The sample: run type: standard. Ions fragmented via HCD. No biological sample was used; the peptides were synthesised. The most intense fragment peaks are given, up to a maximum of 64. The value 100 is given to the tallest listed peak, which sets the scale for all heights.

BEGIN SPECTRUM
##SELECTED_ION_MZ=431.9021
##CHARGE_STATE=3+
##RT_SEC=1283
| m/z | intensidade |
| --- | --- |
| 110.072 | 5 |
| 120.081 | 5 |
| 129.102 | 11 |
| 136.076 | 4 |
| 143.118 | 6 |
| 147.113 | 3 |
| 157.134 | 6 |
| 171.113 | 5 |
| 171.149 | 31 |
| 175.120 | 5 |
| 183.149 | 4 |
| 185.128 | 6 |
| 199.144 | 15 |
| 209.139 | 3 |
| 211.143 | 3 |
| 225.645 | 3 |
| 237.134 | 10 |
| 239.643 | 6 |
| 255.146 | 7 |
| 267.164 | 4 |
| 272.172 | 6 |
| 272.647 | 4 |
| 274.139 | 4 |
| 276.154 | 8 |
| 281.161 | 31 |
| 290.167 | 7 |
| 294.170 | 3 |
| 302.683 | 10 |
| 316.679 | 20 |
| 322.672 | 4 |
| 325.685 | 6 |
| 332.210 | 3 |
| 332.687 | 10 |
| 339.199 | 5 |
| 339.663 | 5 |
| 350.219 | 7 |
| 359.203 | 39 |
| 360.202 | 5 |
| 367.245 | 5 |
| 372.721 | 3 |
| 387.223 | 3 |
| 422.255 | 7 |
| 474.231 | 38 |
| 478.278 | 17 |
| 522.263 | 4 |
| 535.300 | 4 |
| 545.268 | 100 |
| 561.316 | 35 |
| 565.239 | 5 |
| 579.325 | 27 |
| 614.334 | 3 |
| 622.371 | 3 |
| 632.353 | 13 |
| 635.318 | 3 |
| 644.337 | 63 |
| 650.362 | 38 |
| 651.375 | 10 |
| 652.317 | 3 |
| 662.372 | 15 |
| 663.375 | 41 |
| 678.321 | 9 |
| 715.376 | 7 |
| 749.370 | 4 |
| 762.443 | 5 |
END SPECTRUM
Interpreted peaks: 110.072 imm(H), 143.118 internal-AV-CO, 171.113 internal-AV, 175.120 y1, 209.139 a2, 237.134 b2, 239.643 b4++, 255.146 y2-NH3, 272.172 y2, 281.161 b5-H2O++, 290.167 b5++, 316.679 b6-H2O++, 322.672 y6++, 325.685 b6++, 332.210 b3-H2O, 350.219 b3, 359.203 y3, 474.231 y4, 478.278 b4, 545.268 y5, 561.316 b5-H2O, 579.325 b5, 622.371 a6, 632.353 b6-H2O, 644.337 y6, 650.362 b6, 715.376 y7
Interpretation: HVLQTAVADSPR (prob. 99%)
Molecular formula: C55H92N18O18; Theoretical neutral mass: 1292.6837 Da; Precursor mass error: +0.6 ppm; Observed mass: 1292.684 Da